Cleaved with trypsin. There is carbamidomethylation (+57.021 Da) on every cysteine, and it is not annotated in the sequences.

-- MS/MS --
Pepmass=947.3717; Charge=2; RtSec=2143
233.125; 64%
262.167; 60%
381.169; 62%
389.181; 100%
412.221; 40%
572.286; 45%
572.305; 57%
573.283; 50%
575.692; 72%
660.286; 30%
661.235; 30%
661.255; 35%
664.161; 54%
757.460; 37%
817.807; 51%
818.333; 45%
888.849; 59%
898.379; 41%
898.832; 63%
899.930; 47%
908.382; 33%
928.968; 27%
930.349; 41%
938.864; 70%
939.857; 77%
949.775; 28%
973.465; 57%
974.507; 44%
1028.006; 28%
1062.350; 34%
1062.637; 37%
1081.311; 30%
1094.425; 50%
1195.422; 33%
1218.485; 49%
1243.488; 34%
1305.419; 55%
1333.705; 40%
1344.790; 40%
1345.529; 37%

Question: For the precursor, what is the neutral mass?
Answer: M = (m/z − 1.00728) × 2 = 1892.729 Da.

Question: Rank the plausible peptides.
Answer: PYQCEY[+79.9663]CLQYFSR (almost certain, 98%)

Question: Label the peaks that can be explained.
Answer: 233.125 -> a2; 389.181 -> b3; 572.286 -> y4; 661.235 -> b5-17; 898.379 -> p-98^2; 898.832 -> y12^2; 938.864 -> p-17^2; 973.465 -> y7; 1081.311 -> b7; 1305.419 -> b9-17; 1345.529 -> y9

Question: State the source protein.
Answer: Zinc finger protein 148 (ZNF148, Q9UQR1), residues 254 to 266.

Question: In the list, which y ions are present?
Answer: y4, y7, y9 and y12.